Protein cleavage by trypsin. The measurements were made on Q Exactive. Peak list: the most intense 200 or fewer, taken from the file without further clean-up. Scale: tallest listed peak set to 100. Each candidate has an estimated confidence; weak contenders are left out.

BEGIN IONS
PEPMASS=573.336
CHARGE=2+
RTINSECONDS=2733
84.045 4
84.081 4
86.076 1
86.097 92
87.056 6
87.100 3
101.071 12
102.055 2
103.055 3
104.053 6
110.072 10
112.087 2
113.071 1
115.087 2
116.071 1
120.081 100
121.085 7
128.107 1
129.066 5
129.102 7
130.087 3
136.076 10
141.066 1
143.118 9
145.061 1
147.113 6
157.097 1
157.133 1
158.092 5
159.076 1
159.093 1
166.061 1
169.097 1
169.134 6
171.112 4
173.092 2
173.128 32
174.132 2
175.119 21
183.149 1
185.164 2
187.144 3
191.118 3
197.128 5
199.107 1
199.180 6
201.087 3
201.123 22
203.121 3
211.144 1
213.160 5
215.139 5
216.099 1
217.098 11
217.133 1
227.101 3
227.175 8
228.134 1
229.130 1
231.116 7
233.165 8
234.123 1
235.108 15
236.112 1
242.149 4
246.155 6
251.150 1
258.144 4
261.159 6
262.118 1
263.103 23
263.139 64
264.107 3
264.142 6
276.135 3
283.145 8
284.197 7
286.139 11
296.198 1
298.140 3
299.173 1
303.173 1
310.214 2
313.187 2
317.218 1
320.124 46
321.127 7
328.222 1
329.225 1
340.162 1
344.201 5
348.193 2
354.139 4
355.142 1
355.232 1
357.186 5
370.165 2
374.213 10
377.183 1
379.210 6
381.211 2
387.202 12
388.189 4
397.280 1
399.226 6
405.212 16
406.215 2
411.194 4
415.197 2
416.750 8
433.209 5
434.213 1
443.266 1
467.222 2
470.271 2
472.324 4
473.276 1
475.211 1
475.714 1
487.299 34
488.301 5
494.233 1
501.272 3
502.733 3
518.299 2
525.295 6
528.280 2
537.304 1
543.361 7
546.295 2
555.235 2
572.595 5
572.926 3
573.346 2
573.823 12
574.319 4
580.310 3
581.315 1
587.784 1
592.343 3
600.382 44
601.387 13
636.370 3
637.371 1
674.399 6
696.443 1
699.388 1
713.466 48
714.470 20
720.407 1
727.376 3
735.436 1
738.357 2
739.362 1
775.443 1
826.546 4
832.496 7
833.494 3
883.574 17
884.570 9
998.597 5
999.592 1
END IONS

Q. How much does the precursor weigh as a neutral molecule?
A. Mass (neutral) 1144.657 Da, computed as (m/z − 1.00728) × 2.

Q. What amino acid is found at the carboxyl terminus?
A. The residue is arginine (R).

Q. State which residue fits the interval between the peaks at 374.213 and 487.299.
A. The interval measures 113.086 and matches leucine or isoleucine (L/I), residue mass 113.084.

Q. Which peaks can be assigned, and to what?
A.
- 175.12: y1+ +R
- 246.16: y2+ +A
- 374.21: y3+ +Q
- 487.30: y4+ +L
- 600.38: y5+ +I
- 713.47: y6+ +L
- 826.55: y7+ +L
- 883.57: y8+ +G
- 998.60: y9+ +D
- 263.10: b2+ +FD
- 320.12: b3+ +G
- 433.21: b4+ +L
- 546.30: b5+ +L
- 158.09: y1-NH3+
- 229.13: y2-NH3+
- 357.19: y3-NH3+
- 470.27: y4-NH3+
- 696.44: y6-NH3+
- 415.20: b4-H2O+
- 528.28: b5-H2O+
- 235.11: a2+
- 405.21: a4+
- 518.30: a5+
- 143.12: internal-GL-CO
- 171.11: internal-GL
- 199.18: internal-LL-CO
- 227.18: internal-LL
- 242.15: internal-LQ
- 284.20: internal-GLL
- 286.14: internal-DGL
- 313.19: internal-LQA
- 355.23: internal-ILQ
- 397.28: internal-GLLI
- 399.23: internal-DGLL
- 84.05: immonium Q-NH3
- 86.10: immonium L/I
- 101.07: immonium Q
- 112.09: immonium R-NH3
- 120.08: immonium F
- 87.10: immonium L/I 13C
- 121.09: immonium F 13C
- 236.11: a2+ 13C
- 264.11: b2+ 13C
- 321.13: b3+ 13C
- 406.22: a4+ 13C
- 434.21: b4+ 13C
- 488.30: y4+ 13C
- 601.39: y5+ 13C
- 714.47: y6+ 13C
- 884.57: y8+ 13C
- 999.59: y9+ 13C

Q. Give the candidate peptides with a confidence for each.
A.
1. FDGLLILQAR (near certain, 99%)

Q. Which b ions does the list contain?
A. b2, b3, b4 and b5.

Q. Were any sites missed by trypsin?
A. No missed cleavages.

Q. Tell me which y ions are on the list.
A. y1, y2, y3, y4, y5, y6, y7, y8 and y9.

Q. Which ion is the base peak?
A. m/z 120.081 = immonium F; the immonium ion of phenylalanine.